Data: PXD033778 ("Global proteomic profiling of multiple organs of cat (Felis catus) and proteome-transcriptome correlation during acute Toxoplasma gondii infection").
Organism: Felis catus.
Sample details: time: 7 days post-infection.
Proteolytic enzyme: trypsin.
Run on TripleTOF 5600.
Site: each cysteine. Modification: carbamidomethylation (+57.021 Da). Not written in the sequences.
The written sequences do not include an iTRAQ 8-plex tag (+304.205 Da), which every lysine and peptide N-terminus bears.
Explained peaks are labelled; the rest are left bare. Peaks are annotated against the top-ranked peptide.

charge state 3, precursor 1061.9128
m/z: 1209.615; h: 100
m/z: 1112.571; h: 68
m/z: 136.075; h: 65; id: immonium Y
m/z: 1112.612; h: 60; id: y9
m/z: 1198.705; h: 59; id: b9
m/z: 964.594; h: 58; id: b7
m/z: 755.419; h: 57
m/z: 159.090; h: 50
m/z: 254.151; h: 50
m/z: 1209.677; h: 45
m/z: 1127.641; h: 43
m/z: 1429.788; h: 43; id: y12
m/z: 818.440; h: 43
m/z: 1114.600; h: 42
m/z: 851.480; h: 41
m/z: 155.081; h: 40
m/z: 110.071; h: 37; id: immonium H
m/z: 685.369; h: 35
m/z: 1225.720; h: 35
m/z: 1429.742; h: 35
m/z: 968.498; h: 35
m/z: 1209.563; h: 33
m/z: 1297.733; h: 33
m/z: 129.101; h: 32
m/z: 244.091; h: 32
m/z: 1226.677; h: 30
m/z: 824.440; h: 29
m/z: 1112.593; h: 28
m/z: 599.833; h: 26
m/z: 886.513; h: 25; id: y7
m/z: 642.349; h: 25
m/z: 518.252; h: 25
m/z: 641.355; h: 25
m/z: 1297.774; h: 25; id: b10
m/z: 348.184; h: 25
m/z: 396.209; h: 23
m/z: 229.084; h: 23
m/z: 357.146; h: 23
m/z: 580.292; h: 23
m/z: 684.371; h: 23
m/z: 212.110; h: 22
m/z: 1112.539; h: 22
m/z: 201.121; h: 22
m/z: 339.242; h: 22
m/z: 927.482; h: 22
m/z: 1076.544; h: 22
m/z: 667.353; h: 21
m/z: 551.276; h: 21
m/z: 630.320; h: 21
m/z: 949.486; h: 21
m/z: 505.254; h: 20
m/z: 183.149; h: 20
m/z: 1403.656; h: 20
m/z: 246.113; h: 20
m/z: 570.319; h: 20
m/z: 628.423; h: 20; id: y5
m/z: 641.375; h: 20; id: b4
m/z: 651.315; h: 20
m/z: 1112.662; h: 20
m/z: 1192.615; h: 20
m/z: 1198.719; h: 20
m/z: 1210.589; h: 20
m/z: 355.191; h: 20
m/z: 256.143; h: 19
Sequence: GHAAPILYAVWAEAGFLPEEELLNLR (90%)
Modifications: only the fixed ones | Molecular formula: C142[13C]7H227N36[15N]O40 | Monoisotopic mass: 3182.7071 Da | Mass error: +3.0 ppm | Backbone bonds with an ion: 8 of 25 | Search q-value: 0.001 | Species: Felis catus | Precursor neutral mass: 3182.717 Da | Residues the ladder does not order: G1-A4, P5-L7, Y8-A9, W11-A14, G15-L17, P18-E19, L22-R26